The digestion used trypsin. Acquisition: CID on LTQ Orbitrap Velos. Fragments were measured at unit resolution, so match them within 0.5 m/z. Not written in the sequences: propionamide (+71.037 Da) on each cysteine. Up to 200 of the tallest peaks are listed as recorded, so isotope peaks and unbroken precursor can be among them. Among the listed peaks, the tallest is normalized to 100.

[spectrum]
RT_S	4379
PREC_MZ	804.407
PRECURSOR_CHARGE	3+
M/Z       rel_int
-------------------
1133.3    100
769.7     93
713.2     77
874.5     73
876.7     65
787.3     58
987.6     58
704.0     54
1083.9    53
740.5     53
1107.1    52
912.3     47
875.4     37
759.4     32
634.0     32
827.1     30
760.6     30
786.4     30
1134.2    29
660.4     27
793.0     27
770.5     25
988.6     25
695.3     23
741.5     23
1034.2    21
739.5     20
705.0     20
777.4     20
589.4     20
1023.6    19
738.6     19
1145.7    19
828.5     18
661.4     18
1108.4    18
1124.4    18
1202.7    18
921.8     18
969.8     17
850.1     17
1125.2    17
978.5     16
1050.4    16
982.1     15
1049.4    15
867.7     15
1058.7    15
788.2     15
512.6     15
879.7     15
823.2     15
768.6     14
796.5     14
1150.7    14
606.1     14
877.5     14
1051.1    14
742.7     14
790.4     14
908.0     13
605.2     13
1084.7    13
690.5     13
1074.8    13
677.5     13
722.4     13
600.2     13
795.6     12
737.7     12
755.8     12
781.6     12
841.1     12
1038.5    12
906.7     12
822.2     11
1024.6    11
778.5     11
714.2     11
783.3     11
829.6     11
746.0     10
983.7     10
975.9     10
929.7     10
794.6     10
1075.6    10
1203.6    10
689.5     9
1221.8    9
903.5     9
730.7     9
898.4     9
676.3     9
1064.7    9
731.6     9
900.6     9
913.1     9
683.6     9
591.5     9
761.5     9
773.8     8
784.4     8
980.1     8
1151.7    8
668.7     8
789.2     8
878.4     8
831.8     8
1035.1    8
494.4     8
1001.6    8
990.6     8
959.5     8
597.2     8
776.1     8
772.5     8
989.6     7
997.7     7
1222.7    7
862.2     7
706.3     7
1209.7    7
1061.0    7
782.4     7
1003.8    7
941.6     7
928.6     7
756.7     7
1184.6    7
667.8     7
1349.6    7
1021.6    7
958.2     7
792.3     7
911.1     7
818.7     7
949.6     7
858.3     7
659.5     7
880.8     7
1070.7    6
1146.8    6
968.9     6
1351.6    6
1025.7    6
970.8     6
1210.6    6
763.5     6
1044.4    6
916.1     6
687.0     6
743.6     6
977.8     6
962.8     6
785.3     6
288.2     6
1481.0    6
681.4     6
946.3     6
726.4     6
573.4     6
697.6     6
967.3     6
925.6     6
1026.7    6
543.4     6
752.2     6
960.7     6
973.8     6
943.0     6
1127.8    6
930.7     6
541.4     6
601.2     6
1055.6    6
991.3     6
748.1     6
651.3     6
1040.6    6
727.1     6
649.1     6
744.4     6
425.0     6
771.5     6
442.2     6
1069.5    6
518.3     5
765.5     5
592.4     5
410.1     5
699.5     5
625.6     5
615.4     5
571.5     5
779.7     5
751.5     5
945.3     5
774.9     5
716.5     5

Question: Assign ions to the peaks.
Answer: y5 = 589.4 | y6 +A = 660.4 | y7 +V = 759.4 | y8 +D = 874.5 | y9 +L = 987.6 | y10 +A = 1058.7 | y11 +S = 1145.7 | y12 +G = 1202.7 | y14^2+ +M[Oxidation]W = 768.6 | y15^2+ +Y = 850.1 | y16^2+ +L = 906.7 | y17^2+ +F = 980.1 | b8 = 1023.6 | b8^2+ = 512.6 | b9 +W = 1209.7 | b10^2+ +G = 634.0 | b11^2+ +S = 677.5 | b12^2+ +A = 713.2 | b13^2+ +L = 769.7 | b14^2+ +D = 827.1 | b16^2+ +VA = 912.3 | b17^2+ +D = 969.8 | b18^2+ +E = 1034.2 | b19^2+ +V = 1083.9 | b20^2+ +V = 1133.3 | b12-H2O^2+ = 704.0 | b6-H2O or y13^2+ = 695.3 | b15^2+ or b7 = 876.7 | y8 isotope = 875.4 | y9 isotope = 988.6 | b8 isotope = 1024.6 | y11 isotope = 1146.8 | y12 isotope = 1203.6 | b9 isotope = 1210.6

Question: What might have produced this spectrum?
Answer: RQPAFLYM[Oxidation]WGSALDVADEVVK (prob. 0.99)

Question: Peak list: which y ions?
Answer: y5, y6, y7, y8, y9, y10, y11, y12, y14, y15, y16 and y17.